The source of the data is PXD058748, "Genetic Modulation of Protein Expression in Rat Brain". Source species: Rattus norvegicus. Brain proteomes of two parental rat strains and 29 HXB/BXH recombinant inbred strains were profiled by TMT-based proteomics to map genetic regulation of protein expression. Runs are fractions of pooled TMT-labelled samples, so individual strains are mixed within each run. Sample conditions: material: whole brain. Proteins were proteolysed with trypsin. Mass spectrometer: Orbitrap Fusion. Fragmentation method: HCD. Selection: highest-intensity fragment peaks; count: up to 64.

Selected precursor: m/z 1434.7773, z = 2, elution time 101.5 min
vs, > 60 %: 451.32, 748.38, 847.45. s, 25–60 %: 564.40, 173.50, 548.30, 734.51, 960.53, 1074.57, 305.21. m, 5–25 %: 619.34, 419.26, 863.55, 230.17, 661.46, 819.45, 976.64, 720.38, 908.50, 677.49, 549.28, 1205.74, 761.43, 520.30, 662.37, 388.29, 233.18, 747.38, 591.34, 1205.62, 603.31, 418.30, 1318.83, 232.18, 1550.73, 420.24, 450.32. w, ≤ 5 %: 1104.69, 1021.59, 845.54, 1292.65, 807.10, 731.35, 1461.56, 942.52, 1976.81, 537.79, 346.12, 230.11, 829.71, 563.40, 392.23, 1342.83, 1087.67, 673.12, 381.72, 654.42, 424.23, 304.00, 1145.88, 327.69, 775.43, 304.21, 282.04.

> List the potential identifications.
(tmtpro)-NEAEVINMSEELTQLEGILK(tmtpro)
Probability correct: 99%

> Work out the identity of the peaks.
* 230.11 = internal TQ
* 305.21 = tag ion
* 346.12 = internal SEE
* 419.26 = b1+
* 451.32 = y1+
* 520.30 = a2+
* 548.30 = b2+
* 564.40 = y2+
* 591.34 = a3+
* 619.34 = b3+
* 677.49 = y3+
* 720.38 = a4+
* 731.35 = b4-NH3+
* 734.51 = y4+
* 748.38 = b4+
* 819.45 = a5+
* 845.54 = y5-H2O+
* 847.45 = b5+
* 863.55 = y5+
* 942.52 = b6-H2O+
* 960.53 = b6+
* 976.64 = y6+
* 1074.57 = b7+
* 1087.67 = y7-NH3+
* 1104.69 = y7+
* 1205.62 = b8+
* 1205.74 = y8+
* 1292.65 = b9+
* 1318.83 = y9+
* 1550.73 = b11+

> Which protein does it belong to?
FRY like transcription coactivator (Fryl, D3ZQY4), residues 2966 to 2985.

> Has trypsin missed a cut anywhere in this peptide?
None.

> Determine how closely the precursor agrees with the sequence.
That is an error of -1.6 ppm, since the calculated m/z is 1434.7796.